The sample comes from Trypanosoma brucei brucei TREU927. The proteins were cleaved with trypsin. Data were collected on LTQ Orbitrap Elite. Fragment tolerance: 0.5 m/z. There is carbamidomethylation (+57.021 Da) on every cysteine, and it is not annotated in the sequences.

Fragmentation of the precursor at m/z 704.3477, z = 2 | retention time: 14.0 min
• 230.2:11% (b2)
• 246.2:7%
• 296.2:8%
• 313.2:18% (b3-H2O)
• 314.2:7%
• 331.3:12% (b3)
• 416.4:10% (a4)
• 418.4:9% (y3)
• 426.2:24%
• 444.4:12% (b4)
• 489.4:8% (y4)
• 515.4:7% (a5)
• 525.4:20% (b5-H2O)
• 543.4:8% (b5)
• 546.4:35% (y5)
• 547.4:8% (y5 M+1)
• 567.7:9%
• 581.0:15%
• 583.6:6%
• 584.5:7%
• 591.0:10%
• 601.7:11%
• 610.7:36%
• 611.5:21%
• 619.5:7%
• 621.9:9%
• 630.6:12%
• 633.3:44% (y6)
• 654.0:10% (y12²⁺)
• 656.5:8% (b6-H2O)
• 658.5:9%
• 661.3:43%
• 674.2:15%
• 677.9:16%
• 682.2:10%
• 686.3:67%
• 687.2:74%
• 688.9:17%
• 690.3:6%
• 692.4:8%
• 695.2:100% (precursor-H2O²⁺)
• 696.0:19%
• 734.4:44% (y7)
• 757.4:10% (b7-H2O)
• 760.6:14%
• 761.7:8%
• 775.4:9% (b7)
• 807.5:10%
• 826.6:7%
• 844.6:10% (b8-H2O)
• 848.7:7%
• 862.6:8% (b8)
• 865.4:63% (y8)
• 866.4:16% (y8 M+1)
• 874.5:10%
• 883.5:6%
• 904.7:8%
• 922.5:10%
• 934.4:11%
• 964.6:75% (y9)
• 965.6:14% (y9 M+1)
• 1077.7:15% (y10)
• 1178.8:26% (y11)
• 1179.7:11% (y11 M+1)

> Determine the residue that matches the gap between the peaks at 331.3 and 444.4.
Observed difference: 113.1. Matching residue: leucine or isoleucine (L/I). Residue mass: 113.1.

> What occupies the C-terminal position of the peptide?
Arginine, symbol R.

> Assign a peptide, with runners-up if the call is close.
TQTIVMTSGANER - almost certain

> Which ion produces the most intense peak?
The annotation at m/z 695.2 is precursor-H2O²⁺, which stands for the whole peptide after loss of water.

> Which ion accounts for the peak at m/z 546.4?
What appears at m/z 546.4 is y5, namely the last 5 residues (GANER), charge 1+.